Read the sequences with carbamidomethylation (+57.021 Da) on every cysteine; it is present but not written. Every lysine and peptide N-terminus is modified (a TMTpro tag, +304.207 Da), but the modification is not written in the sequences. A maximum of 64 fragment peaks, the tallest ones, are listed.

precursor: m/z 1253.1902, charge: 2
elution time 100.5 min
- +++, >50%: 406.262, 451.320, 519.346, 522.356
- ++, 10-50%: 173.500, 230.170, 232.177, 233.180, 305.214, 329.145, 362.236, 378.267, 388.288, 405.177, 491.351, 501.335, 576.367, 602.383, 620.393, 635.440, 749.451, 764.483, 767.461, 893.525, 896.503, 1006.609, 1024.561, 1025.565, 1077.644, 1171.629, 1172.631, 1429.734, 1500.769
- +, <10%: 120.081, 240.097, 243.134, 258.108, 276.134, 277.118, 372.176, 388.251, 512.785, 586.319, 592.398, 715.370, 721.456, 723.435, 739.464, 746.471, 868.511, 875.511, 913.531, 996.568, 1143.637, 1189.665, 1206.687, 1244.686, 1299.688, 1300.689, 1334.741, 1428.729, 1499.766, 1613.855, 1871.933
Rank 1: TITFEQFQEALEELAK
Certainty: very high
Mods: only the fixed ones
Chemical formula: C102[13C]14H183N21[15N]4O35
Matched intensity: 81%
Bond coverage: 15 of 15
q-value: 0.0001
Precursor neutral mass: 2504.366 Da
Order taken from the database: none
Annotation: 120.08 (Imm-F), 240.10 (int EQ-H2O), 243.13 (int LE), 258.11 (int EQ), 276.13 (int QF), 277.12 (int FE), 305.21 (cleaved tag), 329.15 (int QEA), 372.18 (int LEE), 378.27 (a1), 405.18 (int FEQ), 406.26 (b1), 451.32 (y1), 491.35 (a2), 501.34 (b2-H2O), 519.35 (b2), 522.36 (y2), 592.40 (a3), 602.38 (b3-H2O), 620.39 (b3), 635.44 (y3), 739.46 (a4), 746.47 (y4-H2O), 749.45 (b4-H2O), 764.48 (y4), 767.46 (b4), 868.51 (a5), 875.51 (y5-H2O), 893.53 (y5), 896.50 (b5), 996.57 (a6), 1006.61 (y6), 1024.56 (b6), 1025.57 (b6 M+1), 1077.64 (y7), 1143.64 (a7), 1171.63 (b7), 1172.63 (b7 M+1), 1189.67 (y8-NH3), 1206.69 (y8), 1244.69 (prec-NH3++), 1299.69 (b8), 1300.69 (b8 M+1), 1334.74 (y9), 1428.73 (b9), 1429.73 (b9 M+1), 1499.77 (b10)

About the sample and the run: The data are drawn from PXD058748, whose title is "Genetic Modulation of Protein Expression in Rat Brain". The sample was obtained from Rattus norvegicus. Sample conditions: material: whole brain. Protease used: trypsin. Fragmentation: HCD; instrument: Orbitrap Fusion.